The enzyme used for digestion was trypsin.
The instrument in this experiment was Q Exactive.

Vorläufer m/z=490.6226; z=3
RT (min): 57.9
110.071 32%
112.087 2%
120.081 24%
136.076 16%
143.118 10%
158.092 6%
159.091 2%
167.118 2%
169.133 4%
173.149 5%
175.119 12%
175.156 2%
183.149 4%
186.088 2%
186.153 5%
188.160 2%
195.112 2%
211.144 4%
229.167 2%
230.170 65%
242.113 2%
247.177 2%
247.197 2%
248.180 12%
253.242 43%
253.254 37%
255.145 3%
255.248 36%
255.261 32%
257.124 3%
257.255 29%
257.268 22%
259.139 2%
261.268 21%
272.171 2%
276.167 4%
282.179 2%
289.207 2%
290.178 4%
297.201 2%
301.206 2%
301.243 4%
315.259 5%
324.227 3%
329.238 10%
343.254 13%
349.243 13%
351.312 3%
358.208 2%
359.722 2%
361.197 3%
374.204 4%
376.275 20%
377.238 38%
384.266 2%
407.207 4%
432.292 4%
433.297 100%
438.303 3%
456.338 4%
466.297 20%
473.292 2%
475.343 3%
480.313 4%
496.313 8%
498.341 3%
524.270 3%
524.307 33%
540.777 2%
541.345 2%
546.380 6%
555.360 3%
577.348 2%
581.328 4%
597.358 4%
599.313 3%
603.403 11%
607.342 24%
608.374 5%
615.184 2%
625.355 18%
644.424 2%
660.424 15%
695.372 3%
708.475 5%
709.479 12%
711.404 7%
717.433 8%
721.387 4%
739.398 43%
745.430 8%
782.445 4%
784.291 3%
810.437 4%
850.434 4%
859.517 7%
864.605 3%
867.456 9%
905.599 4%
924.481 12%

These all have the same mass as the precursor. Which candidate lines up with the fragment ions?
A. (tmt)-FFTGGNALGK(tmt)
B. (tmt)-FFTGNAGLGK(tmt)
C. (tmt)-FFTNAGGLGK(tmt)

(tmt)-FFTNAGGLGK(tmt), candidate C. Count of matched b and y ions: 8 for A, 9 for B and 12 for C.

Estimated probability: 0.99
Fragment assignments: 376.275 = y1, 433.297 = y2, 546.380 = y3, 603.403 = y4, 660.424 = y5, 377.238 = b1, 524.307 = b2, 625.355 = b3, 739.398 = b4, 810.437 = b5, 867.456 = b6, 924.481 = b7, 607.342 = b3-H2O, 721.387 = b4-H2O, 850.434 = b6-NH3, 349.243 = a1, 496.313 = a2, 597.358 = a3, 711.404 = a4, 782.445 = a5, 186.088 = int AGG, 120.081 = Imm-F, 230.170 = whole tag